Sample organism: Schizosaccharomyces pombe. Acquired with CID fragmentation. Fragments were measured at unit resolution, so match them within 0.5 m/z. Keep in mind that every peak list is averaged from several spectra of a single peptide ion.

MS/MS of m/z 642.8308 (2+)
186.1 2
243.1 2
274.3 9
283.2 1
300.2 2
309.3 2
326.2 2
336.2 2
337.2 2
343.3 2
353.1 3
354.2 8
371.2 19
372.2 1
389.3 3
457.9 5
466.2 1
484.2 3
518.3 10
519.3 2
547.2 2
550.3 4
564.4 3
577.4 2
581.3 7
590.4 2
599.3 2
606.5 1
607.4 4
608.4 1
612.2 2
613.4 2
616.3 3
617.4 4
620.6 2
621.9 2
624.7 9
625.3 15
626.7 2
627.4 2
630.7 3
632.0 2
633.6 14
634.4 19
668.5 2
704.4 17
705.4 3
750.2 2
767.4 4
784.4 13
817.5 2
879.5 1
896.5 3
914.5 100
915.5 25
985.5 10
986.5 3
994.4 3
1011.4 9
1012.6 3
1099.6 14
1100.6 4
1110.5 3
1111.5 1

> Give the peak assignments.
{"y8": 914.5, "y8 iso1": 915.5, "b4": 371.2, "y6": 704.4, "p-H2O++": 633.6, "y10": 1099.6, "y9": 985.5, "y4": 518.3, "y2": 274.3, "b10": 1011.4, "b4-NH3": 354.2, "b6": 581.3, "y8++": 457.9, "y10 iso1": 1100.6, "b8": 767.4, "y5": 617.4, "y10++": 550.3, "b11": 1110.5, "b6-NH3": 564.4, "y3": 389.3, "b10-NH3": 994.4, "y6 iso1": 705.4, "b4-H2O": 353.1, "y9 iso1": 986.5, "b10 iso1": 1012.6, "a4": 343.3, "y7": 817.5, "b3": 300.2, "y4 iso1": 519.3, "b11 iso1": 1111.5}

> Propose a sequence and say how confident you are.
GQNAPISVEDVR, 99%

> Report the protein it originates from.
SAGA complex/transcription factor TFIID complex subunit Taf9 (taf9, Q09869), residues 64 to 75.